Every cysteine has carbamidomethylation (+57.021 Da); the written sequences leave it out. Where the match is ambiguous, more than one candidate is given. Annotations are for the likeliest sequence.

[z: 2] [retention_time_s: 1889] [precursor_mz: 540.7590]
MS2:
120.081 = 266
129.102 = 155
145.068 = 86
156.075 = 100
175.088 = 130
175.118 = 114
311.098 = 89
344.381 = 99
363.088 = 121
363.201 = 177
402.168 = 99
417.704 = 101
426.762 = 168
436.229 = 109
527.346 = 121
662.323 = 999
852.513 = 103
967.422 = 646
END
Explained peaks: 175.118 y1+ +R | 967.422 y7+ | 662.323 b5+ | 402.168 y3-NH3+ | 120.081 imm F
Proposed sequence: LFWSQDER (70%); other (30%)

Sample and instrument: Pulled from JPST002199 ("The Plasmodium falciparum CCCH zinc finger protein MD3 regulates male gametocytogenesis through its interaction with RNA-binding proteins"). Recorded for this sample: organism: Plasmodium falciparum. Digestion protease: trypsin. Note that fragmentation was by HCD.